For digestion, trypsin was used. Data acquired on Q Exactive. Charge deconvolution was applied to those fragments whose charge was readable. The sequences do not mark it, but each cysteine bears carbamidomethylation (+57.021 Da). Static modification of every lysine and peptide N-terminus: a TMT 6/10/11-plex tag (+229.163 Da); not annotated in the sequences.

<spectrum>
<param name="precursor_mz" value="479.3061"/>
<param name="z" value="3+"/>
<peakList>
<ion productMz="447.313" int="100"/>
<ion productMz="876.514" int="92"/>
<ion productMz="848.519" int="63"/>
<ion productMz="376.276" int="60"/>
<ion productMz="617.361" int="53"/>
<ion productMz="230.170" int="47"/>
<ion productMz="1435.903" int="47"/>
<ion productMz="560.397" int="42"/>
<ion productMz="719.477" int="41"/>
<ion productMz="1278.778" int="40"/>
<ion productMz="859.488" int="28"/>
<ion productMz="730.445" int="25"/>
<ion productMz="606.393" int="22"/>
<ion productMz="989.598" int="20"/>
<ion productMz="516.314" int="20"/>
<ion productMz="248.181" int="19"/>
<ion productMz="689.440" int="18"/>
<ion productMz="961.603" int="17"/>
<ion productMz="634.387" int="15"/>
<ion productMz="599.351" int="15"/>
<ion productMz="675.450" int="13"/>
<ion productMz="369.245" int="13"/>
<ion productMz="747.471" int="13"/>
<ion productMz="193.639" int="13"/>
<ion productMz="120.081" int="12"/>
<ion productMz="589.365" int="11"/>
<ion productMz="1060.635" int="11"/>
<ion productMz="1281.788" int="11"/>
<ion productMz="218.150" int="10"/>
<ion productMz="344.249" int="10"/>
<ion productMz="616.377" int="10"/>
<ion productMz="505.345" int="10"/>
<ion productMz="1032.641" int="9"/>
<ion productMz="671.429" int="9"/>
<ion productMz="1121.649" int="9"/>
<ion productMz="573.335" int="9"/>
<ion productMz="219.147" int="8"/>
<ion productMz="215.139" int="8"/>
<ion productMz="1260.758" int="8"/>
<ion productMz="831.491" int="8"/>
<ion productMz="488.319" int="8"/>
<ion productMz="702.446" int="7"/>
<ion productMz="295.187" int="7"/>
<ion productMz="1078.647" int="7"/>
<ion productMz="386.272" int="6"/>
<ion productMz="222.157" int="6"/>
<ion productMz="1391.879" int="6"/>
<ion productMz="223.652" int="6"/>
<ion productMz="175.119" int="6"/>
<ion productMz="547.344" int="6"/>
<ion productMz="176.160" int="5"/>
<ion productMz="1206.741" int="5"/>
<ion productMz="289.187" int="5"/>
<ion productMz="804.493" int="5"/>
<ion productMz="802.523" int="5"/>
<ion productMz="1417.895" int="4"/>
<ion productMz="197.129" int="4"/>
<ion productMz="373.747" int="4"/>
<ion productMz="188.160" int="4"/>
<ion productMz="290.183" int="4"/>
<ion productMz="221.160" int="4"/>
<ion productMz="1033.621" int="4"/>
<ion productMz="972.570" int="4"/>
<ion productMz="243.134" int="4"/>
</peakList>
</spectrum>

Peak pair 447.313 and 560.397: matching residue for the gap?
The spacing of 113.084 matches leucine or isoleucine (L/I), whose residue mass is 113.084.

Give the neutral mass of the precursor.
1434.896 Da, from (m/z − 1.00728) × 3.

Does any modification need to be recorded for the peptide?
No modifications to list.

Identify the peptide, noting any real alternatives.
RFTLELAK (99%)

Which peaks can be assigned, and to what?
F immonium (120.08), b1 2+ (193.64), TL-H2O internal (197.13), TL internal (215.14), intact tag (230.17), LE internal (243.13), y1 (376.28), b1 (386.27), y2 (447.31), a2 (505.35), b2-NH3 (516.31), y3 (560.40), a3 (606.39), b3-H2O (616.38), b3-NH3 (617.36), b3 (634.39), y4-H2O (671.43), y4 (689.44), a4 (719.48), b4-NH3 (730.45), b4 (747.47), y5 (802.52), a5 (848.52), b5-NH3 (859.49), b5 (876.51), a6 (961.60), b6-NH3 (972.57), b6 (989.60), a7 (1032.64), y7-NH3 (1033.62), b7 (1060.64), precursor (1435.90)

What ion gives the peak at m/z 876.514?
The peak at m/z 876.514 comes from b5, that is, the first 5 residues (RFTLE), charge 1+.

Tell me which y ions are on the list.
y1, y2, y3, y4 and y5.

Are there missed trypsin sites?
1 missed: after R1.